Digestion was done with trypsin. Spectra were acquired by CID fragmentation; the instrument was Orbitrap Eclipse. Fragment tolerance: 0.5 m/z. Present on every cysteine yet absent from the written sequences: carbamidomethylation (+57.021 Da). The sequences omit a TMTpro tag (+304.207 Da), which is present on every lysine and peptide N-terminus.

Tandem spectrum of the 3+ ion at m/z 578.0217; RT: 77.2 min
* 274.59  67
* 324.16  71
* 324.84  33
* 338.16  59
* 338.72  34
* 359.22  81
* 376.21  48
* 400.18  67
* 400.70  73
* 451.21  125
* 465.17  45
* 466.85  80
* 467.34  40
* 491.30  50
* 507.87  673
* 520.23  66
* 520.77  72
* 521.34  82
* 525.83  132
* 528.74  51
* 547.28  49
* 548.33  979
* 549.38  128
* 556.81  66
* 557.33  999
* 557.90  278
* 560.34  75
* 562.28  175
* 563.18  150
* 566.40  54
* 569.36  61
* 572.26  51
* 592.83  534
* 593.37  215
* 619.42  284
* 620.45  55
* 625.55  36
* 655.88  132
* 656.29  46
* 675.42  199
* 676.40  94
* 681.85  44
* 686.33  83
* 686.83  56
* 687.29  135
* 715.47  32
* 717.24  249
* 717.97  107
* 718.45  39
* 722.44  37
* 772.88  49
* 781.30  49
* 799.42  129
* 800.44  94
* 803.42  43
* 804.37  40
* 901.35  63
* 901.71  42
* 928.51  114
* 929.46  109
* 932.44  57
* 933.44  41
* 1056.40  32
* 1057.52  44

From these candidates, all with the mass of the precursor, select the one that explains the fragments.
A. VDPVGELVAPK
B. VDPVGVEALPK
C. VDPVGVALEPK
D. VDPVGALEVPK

VDPVGELVAPK, choice A. The counts of b and y ions that match are 8 for A, 5 for B, 6 for C and 6 for D.

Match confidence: almost certain
Fragment annotation: y2 (548.33); y3 (619.42); b4 (715.47); b6 (901.35); b7++ (507.87); b8++ (557.33); b9++ (592.83); y10-H2O++ (655.88); a1 (376.21); a2 (491.30); y1 or b6++ (451.21); y2 isotope (549.38); y3 isotope (620.45)